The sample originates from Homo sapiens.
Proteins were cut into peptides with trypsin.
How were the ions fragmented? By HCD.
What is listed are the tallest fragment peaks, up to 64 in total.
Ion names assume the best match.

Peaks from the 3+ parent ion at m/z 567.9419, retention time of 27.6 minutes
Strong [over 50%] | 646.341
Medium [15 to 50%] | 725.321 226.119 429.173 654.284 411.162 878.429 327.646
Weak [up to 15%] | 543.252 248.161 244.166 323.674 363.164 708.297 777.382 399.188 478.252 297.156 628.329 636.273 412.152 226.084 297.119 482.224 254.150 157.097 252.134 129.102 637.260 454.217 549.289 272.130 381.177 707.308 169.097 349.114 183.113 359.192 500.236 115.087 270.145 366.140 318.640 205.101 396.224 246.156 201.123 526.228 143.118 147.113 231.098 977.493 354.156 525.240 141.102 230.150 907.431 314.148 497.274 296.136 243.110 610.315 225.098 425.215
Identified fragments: {"646.341": "y6", "725.321": "b7", "226.119": "int PQ", "429.173": "b4", "654.284": "b6", "411.162": "b4-H2O", "878.429": "y8", "248.161": "y2", "323.674": "y6++", "708.297": "b7-NH3", "777.382": "y7", "399.188": "int PATE", "478.252": "y4", "297.156": "int PQA", "628.329": "y6-H2O", "636.273": "b6-H2O", "226.084": "b2-NH3", "297.119": "b3-NH3", "252.134": "int PAT-H2O", "129.102": "y1-H2O", "637.260": "b6-NH3", "549.289": "y5", "707.308": "b7-H2O", "169.097": "int PA", "183.113": "int VT-H2O", "359.192": "y3-H2O", "500.236": "int PATET", "270.145": "int PAT", "396.224": "int PQAV", "201.123": "int VT", "526.228": "b5", "147.113": "y1", "231.098": "int TE", "977.493": "y9", "141.102": "int PA-CO", "230.150": "y2-H2O", "907.431": "b9-H2O", "314.148": "b3", "497.274": "int PQAVT", "296.136": "b3-H2O", "243.110": "b2", "225.098": "b2-H2O"}
Candidate sequences:
1. QNADPQAVTMPATETK: 99%
Mods: none
Molecular formula: C70H116N20O27S
Precursor mass error: -0.0 ppm
Bonds covered: 13 of 15
Protein's organism: Homo sapiens
Observed mass: 1700.804 Da